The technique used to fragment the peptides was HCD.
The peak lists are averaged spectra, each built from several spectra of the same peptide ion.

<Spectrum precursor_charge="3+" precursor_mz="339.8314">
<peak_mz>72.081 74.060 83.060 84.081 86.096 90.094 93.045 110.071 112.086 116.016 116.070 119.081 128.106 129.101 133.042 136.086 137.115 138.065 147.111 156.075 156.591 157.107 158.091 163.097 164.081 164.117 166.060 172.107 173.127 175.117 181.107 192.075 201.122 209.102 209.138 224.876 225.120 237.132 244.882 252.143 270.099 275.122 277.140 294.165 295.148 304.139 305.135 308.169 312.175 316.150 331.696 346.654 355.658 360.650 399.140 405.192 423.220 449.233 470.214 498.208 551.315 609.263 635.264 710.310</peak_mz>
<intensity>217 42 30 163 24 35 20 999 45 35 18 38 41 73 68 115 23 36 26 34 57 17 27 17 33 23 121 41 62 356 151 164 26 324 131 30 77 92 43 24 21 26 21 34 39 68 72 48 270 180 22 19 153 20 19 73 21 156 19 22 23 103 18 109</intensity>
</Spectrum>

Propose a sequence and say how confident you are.
1. AHVTC[Carbamidomethyl]HHR, 99%

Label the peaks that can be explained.
110.07  imm. H
175.12  y1
209.10  b2
312.18  y2
72.08  imm. V
316.15  y7^3
449.23  y3
355.66  y5^2
181.11  a2
209.14  int HV-CO
710.31  y5
609.26  y4
237.13  int HV
225.12  y3^2
405.19  y6^2
305.14  y4^2
133.04  imm. C(cam)
173.13  int VT-CO
156.59  y2^2
308.17  b3
112.09  imm. R-NH3
74.06  imm. T
295.15  y2-NH3
294.17  y2-H2O
158.09  y1-NH3
201.12  int VT
275.12  int HH
498.21  int HVTC[Carbamidomethyl]
346.65  y5-H2O^2
399.14  int TC[Carbamidomethyl]H
157.11  y1-H2O